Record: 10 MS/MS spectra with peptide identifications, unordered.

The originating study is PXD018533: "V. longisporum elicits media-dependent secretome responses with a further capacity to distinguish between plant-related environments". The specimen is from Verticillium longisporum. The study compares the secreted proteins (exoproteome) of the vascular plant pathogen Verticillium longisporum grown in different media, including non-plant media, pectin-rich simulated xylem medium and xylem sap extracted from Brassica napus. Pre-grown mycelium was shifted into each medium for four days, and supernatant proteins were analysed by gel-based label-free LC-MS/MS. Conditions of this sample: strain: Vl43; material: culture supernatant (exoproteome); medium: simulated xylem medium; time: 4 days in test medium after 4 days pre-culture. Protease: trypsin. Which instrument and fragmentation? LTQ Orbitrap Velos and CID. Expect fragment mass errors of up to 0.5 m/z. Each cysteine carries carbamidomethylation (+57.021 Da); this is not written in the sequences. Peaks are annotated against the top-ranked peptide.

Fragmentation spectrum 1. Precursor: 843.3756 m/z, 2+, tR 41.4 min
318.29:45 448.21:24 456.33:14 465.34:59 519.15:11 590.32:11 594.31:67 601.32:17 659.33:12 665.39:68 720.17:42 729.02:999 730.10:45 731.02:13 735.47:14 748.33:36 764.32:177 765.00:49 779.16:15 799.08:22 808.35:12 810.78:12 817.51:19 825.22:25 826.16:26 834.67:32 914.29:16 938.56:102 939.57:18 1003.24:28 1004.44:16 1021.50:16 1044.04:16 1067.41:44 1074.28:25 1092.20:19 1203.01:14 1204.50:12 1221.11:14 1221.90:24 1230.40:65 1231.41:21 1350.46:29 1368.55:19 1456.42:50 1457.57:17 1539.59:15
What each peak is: y3 at 318.29 | y4 at 465.34 | y5 at 594.31 | y6 at 665.39 | y8 at 938.56 | y9 at 1067.41 | y10 at 1230.40 | y12++ at 729.02 | y13++ at 764.32 | b7 at 748.33 | b12 at 1368.55 | y4-NH3 at 448.21 | y14-H2O++ at 799.08 | b9-H2O at 1003.24 | b10-H2O at 1074.28 | b12-H2O at 1350.46 | y8 13C at 939.57 | y10 13C at 1231.41
Top candidate: ASAPEYESWAEFGNK (0.99)
Calculated mass: 1684.7369 Da

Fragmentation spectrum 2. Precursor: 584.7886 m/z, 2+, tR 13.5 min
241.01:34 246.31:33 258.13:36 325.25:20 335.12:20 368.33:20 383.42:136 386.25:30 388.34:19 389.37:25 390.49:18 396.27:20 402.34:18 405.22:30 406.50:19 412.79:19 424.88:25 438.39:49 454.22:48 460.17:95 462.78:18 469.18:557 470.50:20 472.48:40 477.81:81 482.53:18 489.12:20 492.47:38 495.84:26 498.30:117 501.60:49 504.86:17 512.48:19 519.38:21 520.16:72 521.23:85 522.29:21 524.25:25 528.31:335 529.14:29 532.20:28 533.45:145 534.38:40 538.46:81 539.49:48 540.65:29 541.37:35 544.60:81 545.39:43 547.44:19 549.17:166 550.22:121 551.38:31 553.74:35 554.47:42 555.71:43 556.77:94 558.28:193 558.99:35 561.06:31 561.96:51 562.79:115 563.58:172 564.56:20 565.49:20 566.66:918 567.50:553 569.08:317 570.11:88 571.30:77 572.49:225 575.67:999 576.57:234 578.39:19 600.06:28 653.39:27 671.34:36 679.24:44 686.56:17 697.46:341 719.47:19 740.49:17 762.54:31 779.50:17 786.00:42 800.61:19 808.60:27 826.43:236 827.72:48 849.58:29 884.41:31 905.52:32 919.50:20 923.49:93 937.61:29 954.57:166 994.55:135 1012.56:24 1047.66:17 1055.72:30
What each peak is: y2 at 246.31 | y3 at 383.42 | y4 at 498.30 | y6 at 697.46 | y7 at 826.43 | y8 at 954.57 | y8++ at 477.81 | y9++ at 528.31 | b6 at 671.34 | b8 at 923.49 | b9 at 994.55 | b3-H2O at 325.25 | b4-H2O at 454.22 | b6-H2O at 653.39 | b8-H2O at 905.52 | precursor-H2O++ at 575.67
Top candidate: ITQEQADHAR (0.99)
Calculated mass: 1167.5632 Da

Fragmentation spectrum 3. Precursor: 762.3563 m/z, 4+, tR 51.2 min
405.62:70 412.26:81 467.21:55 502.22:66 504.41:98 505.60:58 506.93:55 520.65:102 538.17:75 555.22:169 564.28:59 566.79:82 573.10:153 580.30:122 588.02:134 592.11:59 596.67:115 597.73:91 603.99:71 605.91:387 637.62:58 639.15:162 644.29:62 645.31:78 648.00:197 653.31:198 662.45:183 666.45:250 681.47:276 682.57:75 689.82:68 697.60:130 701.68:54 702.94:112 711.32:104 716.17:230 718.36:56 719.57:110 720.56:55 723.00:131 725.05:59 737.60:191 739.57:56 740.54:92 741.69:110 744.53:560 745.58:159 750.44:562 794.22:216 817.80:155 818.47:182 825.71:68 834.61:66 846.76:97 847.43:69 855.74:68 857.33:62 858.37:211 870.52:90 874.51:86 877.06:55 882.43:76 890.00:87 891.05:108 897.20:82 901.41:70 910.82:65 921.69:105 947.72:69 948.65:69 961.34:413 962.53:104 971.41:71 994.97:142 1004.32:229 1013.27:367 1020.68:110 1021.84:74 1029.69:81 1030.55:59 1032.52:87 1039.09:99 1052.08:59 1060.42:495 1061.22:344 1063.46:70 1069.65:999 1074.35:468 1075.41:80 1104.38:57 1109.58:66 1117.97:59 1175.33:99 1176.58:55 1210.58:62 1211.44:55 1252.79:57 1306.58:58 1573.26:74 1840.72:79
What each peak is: y5 at 580.30 | y6 at 681.47 | y7 at 794.22 | y10 at 1109.58 | y11++ at 603.99 | y14++ at 737.60 | b5 at 502.22 | b6 at 573.10 | b10 at 971.41 | b13++ at 666.45 | b18 at 1840.72 | b20++ at 1013.27 | y19-H2O++ at 1029.69 | b22-H2O++ at 1117.97 | b6-H2O or y10++ at 555.22 | b9 or y16++ at 858.37 | y6 13C at 682.57
Top candidate: LSGEDADGLLCEAQNPGLPSEVITCGESK (0.90)
Calculated mass: 3045.3907 Da; From protein: Effector protein PevD1 like (HYQ45_011649, A0A8I2ZDY5)

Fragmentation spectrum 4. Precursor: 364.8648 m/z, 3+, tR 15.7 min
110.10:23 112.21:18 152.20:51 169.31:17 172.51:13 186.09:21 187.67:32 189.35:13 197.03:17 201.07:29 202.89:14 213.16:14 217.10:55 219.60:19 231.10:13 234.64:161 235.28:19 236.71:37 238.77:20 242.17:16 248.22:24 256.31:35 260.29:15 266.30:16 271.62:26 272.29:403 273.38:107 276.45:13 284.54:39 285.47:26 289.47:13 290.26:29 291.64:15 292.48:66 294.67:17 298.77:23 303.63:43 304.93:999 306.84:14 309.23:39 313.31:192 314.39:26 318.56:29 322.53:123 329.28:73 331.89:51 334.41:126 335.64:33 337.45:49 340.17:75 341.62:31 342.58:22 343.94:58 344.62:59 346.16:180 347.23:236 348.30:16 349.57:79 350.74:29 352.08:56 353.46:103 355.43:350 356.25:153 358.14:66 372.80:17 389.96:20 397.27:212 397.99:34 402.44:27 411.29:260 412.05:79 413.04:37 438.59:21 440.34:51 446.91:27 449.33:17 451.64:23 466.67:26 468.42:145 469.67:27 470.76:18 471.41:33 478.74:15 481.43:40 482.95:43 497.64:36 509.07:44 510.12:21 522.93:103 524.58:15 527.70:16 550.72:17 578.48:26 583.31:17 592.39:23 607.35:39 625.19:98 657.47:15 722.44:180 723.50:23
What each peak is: y2 at 272.29 | y4 at 468.42 | y4++ at 234.64 | b6 at 625.19 | b6++ at 313.31 | b7 at 722.44 | b8++ at 411.29 | immonium H at 110.10 | b7 13C at 723.50
Top candidate: VTHATDPVPR (0.99)
Calculated mass: 1091.5724 Da

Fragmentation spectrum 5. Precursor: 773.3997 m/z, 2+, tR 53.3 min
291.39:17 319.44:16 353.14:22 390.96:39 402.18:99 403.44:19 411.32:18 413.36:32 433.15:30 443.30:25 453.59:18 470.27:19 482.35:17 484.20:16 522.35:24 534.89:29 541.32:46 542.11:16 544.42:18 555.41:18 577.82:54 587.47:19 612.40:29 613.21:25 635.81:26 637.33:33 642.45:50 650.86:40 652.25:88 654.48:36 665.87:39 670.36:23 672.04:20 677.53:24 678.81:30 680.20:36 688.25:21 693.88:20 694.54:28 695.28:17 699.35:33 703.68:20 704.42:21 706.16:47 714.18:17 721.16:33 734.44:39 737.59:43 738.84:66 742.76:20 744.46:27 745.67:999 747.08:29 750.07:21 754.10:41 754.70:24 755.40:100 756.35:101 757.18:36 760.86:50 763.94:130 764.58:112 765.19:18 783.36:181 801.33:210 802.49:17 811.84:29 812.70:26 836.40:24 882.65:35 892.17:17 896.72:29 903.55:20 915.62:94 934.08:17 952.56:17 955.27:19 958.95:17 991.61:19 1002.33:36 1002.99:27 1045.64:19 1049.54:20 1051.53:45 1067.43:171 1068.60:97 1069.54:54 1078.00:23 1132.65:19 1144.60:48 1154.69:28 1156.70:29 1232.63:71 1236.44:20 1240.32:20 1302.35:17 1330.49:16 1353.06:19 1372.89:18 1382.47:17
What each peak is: y3 at 402.18 | y6 at 745.67 | y8 at 915.62 | y11 at 1232.63 | b7 at 688.25 | b8 at 801.33 | b11 at 1144.60 | b7-H2O at 670.36 | b8-H2O at 783.36 | precursor-H2O++ at 764.58 | b8 13C at 802.49
Top candidate: EAIDDSGIPFVNLR (0.99)
Calculated mass: 1544.7835 Da

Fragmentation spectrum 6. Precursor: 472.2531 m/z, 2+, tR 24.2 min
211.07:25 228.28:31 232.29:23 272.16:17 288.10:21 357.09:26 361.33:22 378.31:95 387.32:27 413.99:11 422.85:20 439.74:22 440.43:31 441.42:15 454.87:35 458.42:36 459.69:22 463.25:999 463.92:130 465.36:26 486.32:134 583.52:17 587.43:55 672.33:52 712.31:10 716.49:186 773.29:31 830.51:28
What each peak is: y5 at 486.32 | y6 at 672.33 | y7 at 773.29 | y7++ at 387.32 | y8 at 830.51 | b3 at 272.16 | b4 at 458.42 | y7-H2O++ at 378.31 | b4-H2O at 440.43 | precursor-H2O++ at 463.25
Top candidate: IGTWPAGNK (0.99)
Calculated mass: 942.4923 Da

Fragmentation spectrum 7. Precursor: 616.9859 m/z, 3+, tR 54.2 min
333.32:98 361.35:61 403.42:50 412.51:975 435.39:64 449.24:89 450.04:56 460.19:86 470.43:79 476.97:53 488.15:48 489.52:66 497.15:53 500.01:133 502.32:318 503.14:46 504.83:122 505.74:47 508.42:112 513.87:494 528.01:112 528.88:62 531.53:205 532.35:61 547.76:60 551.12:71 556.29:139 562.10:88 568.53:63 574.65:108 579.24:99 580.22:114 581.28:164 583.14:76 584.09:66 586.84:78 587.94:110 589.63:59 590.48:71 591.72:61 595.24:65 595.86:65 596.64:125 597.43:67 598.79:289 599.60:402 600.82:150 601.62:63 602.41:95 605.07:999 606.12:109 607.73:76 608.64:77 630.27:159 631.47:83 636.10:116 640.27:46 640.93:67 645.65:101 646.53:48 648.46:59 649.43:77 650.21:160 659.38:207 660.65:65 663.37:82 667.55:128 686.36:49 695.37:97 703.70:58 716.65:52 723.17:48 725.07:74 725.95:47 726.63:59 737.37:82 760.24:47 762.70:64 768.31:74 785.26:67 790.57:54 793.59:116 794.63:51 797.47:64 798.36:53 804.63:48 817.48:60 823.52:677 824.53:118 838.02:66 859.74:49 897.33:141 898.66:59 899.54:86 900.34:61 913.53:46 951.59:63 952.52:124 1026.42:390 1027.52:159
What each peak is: y4 at 508.42 | y5 at 579.24 | y7 at 823.52 | y7++ at 412.51 | y8 at 952.52 | b5 at 667.55 | b6 at 768.31 | b7 at 897.33 | b7++ at 449.24 | b8 at 1026.42 | b8++ at 513.87 | b10++ at 636.10 | b8-H2O++ at 504.83 | y7 13C at 824.53 | b8 13C at 1027.52
Top candidate: IKFDYTEEPFAFTIK (0.99)
Calculated mass: 1847.9346 Da

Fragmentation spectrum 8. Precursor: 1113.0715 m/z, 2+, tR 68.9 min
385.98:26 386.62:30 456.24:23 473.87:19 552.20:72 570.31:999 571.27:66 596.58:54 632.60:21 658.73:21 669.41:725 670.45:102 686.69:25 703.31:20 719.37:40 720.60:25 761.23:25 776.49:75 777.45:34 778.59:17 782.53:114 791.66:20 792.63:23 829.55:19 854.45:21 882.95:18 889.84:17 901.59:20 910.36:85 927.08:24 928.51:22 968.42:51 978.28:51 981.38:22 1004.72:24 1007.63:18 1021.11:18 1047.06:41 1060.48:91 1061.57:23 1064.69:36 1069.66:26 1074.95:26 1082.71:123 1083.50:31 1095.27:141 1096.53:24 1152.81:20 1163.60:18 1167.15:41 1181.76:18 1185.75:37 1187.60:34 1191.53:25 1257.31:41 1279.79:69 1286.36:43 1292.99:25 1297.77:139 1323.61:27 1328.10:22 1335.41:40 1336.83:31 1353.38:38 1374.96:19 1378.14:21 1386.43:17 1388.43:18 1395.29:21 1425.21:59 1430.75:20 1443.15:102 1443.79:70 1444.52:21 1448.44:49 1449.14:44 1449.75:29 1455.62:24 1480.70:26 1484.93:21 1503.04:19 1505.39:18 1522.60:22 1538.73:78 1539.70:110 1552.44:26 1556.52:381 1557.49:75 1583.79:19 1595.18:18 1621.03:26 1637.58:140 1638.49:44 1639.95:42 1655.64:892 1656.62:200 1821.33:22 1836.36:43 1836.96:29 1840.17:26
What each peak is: y6 at 570.31 | y7 at 669.41 | y8 at 782.53 | y9 at 968.42 | y10 at 1082.71 | y12 at 1297.77 | b8 at 928.51 | b12 at 1443.79 | b13 at 1556.52 | b14 at 1655.64 | b16 at 1840.17 | y5-NH3 at 456.24 | y10-H2O at 1064.69 | y12-H2O at 1279.79 | b8-H2O at 910.36 | b13-H2O at 1538.73 | b13-NH3 at 1539.70 | y6 13C at 571.27 | y7 13C at 670.45 | b13 13C at 1557.49 | b14 13C at 1656.62
Top candidate: DLSIWDVVSQNWIVPSPGGR (0.90)
Calculated mass: 2224.1277 Da

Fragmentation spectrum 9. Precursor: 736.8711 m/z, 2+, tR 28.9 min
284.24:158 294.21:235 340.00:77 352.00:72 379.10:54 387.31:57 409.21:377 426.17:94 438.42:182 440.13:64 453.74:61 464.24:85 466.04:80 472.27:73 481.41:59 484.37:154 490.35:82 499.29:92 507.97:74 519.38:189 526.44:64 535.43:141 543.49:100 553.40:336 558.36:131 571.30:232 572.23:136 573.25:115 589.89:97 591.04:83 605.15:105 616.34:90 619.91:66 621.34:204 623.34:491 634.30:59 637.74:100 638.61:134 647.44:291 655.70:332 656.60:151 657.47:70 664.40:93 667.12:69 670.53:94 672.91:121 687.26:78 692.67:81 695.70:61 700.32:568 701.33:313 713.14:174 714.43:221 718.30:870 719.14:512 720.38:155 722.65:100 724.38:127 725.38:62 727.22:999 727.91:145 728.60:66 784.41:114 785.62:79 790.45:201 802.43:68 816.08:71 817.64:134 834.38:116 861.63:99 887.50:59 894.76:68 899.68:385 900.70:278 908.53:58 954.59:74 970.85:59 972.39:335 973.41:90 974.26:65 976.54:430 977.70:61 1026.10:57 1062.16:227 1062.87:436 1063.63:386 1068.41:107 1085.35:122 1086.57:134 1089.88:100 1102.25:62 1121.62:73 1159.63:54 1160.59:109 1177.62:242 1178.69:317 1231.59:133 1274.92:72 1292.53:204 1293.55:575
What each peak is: y4 at 519.38 | y7 at 790.45 | y8 at 861.63 | y9 at 976.54 | y11 at 1160.59 | y12 at 1231.59 | y12++ at 616.34 | b10 at 954.59 | precursor-H2O++ at 727.91 | y9 13C at 977.70
Top candidate: LQAAIDAGDVEQSR (0.90)
Calculated mass: 1471.7267 Da

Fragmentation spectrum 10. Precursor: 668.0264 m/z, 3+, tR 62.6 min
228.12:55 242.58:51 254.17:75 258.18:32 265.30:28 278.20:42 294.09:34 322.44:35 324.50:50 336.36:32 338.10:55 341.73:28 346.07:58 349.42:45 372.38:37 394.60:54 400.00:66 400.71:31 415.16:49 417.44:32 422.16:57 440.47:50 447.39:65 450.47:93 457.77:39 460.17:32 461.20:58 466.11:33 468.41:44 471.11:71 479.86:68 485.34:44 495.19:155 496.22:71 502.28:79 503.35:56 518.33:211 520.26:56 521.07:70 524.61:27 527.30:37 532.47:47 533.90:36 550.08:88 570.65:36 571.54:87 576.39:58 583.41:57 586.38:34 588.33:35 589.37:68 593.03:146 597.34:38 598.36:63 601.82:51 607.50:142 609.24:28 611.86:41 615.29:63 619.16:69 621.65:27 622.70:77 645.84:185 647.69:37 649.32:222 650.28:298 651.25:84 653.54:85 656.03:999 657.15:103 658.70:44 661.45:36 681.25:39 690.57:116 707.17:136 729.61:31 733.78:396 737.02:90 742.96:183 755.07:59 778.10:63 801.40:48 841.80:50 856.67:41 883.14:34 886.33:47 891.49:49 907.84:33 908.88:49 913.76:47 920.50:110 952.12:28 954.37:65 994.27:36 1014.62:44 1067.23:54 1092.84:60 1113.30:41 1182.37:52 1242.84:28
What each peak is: y5 at 518.33 | y6 at 589.37 | y7 at 690.57 | b12++ at 593.03 | b14++ at 707.17 | b15++ at 742.96 | y13-H2O++ at 656.03 | b15-H2O++ at 733.78
Top candidate: VATGLTMVQALVQTAADNAK (0.90)
Calculated mass: 2001.0565 Da